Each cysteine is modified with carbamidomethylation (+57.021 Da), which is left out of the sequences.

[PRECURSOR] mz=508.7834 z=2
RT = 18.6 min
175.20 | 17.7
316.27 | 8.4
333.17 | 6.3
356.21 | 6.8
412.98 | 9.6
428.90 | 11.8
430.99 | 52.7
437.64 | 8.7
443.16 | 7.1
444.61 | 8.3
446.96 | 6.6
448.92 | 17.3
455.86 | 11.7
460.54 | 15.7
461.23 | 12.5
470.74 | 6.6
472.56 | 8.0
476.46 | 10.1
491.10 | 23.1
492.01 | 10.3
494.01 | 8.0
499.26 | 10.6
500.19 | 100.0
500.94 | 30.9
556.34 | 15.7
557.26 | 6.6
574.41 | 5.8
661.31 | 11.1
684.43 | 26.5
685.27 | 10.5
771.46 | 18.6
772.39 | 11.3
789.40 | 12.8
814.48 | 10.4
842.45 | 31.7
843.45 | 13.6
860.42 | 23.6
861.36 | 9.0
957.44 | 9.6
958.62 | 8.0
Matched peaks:
mz,ion
175.20,y_1
333.17,y_3
461.23,y_4
574.41,y_5
661.31,y_6
789.40,y_7
860.42,y_8
430.99,y_8²⁺
356.21,b_3
556.34,b_5
684.43,b_6
771.46,b_7
842.45,b_8
814.48,a_8
500.19,precursor-H2O²⁺
685.27,b_6 isotope
861.36,y_8 isotope
Potential peptides:
1. RAQSLQSAR 99%
Molecular formula: C40H73N17O14
Monoisotopic mass: 1015.5523 Da
Error: -0.0 ppm
Matched intensity: 59%
Cleavages seen: 8 of 8
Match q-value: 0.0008
Source protein: Periplakin (Ppl, Q9R269)
Taxon: Mus musculus

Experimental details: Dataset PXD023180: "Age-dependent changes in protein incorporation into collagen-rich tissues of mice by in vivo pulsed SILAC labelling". Sample origin: Mus musculus. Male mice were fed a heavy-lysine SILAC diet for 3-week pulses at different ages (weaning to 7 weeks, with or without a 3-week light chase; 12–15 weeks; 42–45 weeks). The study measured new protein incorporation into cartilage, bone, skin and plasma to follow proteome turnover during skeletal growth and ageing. Digestion of the proteins employed trypsin. Tandem mass spectra were obtained by CID. Low-resolution MS/MS; allow 0.5 m/z on fragment masses.